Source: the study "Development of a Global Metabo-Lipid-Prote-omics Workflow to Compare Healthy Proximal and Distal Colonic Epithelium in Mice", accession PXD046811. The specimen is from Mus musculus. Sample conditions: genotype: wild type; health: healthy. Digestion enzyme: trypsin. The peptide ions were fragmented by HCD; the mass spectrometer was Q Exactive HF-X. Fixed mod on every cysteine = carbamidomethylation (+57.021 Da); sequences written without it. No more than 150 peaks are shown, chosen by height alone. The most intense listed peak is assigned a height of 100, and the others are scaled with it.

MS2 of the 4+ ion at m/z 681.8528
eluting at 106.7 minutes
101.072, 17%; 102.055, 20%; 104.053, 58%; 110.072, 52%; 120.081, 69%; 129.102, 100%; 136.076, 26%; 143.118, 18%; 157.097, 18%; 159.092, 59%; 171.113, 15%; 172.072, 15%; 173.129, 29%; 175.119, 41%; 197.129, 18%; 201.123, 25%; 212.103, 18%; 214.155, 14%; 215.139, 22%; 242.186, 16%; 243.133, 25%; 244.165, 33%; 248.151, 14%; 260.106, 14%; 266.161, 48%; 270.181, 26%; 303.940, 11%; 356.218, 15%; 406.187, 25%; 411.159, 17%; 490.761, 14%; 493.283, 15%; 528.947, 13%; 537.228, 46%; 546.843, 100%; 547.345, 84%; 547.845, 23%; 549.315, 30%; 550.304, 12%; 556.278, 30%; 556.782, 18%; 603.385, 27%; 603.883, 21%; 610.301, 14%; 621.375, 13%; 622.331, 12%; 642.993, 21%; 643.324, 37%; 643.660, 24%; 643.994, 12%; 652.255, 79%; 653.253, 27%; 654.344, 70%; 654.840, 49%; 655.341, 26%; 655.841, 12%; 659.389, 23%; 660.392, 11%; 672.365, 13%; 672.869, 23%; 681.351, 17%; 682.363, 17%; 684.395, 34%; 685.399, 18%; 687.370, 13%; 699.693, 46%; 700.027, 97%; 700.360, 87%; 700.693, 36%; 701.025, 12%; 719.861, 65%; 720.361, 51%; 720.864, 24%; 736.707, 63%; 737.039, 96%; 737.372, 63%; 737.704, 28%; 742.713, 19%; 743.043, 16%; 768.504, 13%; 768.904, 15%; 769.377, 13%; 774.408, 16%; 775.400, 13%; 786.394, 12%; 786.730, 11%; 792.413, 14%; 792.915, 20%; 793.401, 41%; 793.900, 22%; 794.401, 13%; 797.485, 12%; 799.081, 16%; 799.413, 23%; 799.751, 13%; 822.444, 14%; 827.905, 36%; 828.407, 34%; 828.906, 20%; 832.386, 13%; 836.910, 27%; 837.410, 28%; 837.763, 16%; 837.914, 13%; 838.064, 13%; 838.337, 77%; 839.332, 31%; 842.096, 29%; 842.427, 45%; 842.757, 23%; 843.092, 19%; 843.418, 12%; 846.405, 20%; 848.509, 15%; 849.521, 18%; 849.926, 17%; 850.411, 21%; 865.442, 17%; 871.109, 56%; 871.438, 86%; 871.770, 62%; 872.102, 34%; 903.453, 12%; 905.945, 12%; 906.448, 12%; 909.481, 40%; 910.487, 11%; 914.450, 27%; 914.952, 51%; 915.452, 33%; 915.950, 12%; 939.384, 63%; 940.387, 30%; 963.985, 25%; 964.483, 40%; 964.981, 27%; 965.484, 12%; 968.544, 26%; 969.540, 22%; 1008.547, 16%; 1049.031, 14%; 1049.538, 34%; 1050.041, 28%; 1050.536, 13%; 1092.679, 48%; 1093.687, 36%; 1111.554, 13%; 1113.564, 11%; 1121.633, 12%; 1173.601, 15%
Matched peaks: 102.055 immonium E; 104.053 immonium M; 110.072 immonium H; 120.081 immonium F; 136.076 immonium Y; 173.129 a2+; 175.119 y1+; 201.123 b2+; 493.283 y8++; 621.375 y5+; 687.370 y12++; 768.904 y13++; 799.081 y20+++; 799.413 y20+++ M+1; 799.751 y20+++ M+2; 842.096 y21+++; 842.427 y21+++ M+1; 842.757 y21+++ M+2; 843.092 y21+++ M+3; 846.405 b7-NH3+; 848.509 y7+; 871.109 y22+++; 871.438 y22+++ M+1; 871.770 y22+++ M+2; 872.102 y22+++ M+3; 968.544 y8-NH3+; 969.540 y8-NH3+ M+1
Assignment: ISETEFRDPIYSIGMHNLLAYVR
Certainty: highly likely
Formula: C123H190N32O36S | Theoretical neutral mass: 2723.3741 Da | Share of listed intensity explained: 20% | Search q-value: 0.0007 | Source protein: Interferon induced protein with tetratricopeptide repeats 1B like 2 (Ifit1bl2, Q3U687) | Residues: 48-70 | Organism: Mus musculus | Precursor neutral mass: 2723.382 Da | Order taken from the database: T4-I10, S12-M15, N17-L18, L19-V22
Apparently also in the isolation window: HKPFVSHFMPVMFSLTWDMACR (4+, m/z 681.83): 266.161 b2+; 406.187 y3+; 537.228 y4+; 652.255 y5+; 838.337 y6+; 939.384 y7+; 1111.554 b9+